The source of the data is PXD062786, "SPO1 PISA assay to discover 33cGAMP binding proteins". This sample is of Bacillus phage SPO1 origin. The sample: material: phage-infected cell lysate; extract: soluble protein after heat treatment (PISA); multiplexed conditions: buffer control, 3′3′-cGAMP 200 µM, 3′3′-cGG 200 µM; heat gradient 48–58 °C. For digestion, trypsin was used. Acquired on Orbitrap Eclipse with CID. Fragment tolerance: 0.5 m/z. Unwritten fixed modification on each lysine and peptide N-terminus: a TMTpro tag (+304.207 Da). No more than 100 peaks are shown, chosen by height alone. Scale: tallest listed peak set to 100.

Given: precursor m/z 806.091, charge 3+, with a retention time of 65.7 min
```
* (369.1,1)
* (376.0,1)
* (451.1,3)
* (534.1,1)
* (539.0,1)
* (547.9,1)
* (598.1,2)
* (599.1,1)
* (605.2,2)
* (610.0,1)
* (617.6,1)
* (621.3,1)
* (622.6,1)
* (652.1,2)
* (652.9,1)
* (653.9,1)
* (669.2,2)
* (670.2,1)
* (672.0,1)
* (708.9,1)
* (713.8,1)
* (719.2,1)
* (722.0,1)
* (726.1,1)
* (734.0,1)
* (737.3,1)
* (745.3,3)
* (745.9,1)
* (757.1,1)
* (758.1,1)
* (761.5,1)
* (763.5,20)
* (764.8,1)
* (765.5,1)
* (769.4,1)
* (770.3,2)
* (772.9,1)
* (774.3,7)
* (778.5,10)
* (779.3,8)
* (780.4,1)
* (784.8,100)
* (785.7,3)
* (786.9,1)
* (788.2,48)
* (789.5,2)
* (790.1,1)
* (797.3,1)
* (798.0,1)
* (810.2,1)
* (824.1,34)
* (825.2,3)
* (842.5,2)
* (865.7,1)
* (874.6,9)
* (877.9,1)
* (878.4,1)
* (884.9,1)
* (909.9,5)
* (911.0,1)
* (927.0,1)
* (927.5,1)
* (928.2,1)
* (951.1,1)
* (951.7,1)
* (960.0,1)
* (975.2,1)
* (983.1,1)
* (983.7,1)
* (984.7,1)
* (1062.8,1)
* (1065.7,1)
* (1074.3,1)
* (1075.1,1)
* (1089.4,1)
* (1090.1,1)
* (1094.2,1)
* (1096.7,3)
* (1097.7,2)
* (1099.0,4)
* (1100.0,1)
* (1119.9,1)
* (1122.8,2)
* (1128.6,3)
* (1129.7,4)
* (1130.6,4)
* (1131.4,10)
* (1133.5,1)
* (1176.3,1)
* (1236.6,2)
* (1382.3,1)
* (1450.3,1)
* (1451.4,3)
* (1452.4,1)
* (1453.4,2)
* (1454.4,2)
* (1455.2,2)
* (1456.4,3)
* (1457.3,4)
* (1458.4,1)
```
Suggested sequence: KNENM(ox)TFEEAM(ox)K - 90%
Intensity explained: 6% | Cleavages seen: 3 of 11 | Measured neutral mass: 2415.251 Da
Peak annotations: b7++ at 745.3, y10-H2O++ at 774.3, b9++ at 874.6, b10++ at 909.9